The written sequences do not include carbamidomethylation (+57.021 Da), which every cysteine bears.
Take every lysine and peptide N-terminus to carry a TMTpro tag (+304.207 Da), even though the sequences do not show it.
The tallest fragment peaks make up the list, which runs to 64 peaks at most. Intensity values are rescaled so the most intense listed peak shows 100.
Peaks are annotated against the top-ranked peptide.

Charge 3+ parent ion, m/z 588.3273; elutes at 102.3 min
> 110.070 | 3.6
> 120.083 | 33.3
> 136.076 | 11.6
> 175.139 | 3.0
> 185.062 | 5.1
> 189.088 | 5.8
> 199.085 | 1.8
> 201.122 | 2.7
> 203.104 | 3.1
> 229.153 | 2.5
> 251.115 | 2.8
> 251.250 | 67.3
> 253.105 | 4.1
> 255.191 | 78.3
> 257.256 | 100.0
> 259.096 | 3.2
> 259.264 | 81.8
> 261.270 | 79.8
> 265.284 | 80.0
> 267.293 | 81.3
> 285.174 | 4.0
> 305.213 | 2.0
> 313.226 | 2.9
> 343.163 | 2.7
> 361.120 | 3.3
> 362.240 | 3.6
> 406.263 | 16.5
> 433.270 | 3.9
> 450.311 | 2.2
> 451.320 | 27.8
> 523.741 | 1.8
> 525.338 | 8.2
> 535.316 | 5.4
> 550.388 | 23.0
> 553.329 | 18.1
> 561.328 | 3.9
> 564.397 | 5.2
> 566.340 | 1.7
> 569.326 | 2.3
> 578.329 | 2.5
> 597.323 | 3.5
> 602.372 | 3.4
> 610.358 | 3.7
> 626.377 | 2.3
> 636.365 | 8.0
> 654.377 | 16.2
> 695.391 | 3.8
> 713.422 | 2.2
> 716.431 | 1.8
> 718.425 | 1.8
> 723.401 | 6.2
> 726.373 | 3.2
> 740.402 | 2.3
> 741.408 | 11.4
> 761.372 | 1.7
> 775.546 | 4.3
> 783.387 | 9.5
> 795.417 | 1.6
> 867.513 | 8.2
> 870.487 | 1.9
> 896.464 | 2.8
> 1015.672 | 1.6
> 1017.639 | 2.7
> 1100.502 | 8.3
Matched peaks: 451.320 (y1 +K), 550.388 (y2 +V), 406.263 (b1 +T), 553.329 (b2 +F), 654.377 (b3 +T), 741.408 (b4 +S), 1100.502 (b7 +EDD), 535.316 (b2-18), 636.365 (b3-18), 723.401 (b4-18), 525.338 (a2), 626.377 (a3), 120.083 (imm. F), 305.213 (intact tag)
Putative peptide: TFTSEDDLVK [0.99]
Modified residues: only the fixed ones | Chemical formula: C66[13C]14H129N13[15N]4O26 | Backbone bonds with an ion: 7 of 9 | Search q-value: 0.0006 | Protein: AP-3 complex subunit beta (Ap3b1, G3H316) | Taxon: Cricetulus griseus | Residues whose order the peaks leave open: E5-D7

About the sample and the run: Organism(s): Cricetulus griseus. Experimental condition: run type: fraction series; strain: CHO-K1 GS; material: cells; extract: tryptic peptides, high pH reversed-phase fraction; fraction: fraction 2. Proteolysis was carried out with trypsin. The mass spectrometer was timsTOF Pro.